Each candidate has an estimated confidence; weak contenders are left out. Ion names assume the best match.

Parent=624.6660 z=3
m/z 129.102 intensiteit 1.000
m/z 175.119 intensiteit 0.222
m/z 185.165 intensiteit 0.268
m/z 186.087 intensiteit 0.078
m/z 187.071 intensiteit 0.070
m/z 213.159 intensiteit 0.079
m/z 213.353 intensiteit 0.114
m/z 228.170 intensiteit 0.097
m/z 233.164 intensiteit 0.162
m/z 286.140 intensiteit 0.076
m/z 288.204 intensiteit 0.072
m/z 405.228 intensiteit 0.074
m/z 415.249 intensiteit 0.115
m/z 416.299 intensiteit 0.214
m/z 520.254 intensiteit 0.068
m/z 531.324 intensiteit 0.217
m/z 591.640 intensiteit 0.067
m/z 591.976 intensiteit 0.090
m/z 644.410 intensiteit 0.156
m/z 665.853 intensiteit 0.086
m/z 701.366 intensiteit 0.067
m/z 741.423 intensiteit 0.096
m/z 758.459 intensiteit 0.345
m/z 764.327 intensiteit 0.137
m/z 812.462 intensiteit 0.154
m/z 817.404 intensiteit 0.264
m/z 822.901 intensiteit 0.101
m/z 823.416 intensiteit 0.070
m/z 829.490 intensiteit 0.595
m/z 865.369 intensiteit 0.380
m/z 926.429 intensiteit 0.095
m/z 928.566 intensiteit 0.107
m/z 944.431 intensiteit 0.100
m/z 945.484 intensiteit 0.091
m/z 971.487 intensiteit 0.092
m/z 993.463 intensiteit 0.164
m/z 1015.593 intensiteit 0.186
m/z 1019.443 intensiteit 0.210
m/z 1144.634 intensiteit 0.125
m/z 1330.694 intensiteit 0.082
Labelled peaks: y1 (175.119); y2 (288.204); y3 (416.299); y4 (531.324); y5 (644.410); y6 (758.459); y7 (829.490); y7(2+) (415.249); y8 (928.566); y9 (1015.593); y10 (1144.634); y12 (1330.694); y12(2+) (665.853); y13(2+) (701.366); y15(2+) (822.901); y16(3+) (591.640); b2 (228.170); b9 (944.431); y6-17 (741.423); y7-17 (812.462); b9-18 (926.429); internal-NA (186.087); internal-GE (187.071); y16(3+) M+1 (591.976)
First choice: VKENAGEESVANLDKLR (firm)
PTMs: none; Molecular formula: C78H134N24O29; Precursor error: +0.7 ppm; Matched intensity: 52%; Species: Dreissena polymorpha; Measured neutral mass: 1870.976 Da; Residues the ladder does not order: E3-N4, G6-E7

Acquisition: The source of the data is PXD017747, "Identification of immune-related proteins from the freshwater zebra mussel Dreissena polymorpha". The sample was obtained from Dreissena polymorpha. The enzyme used for digestion was trypsin. The peptides were measured on Q Exactive HF.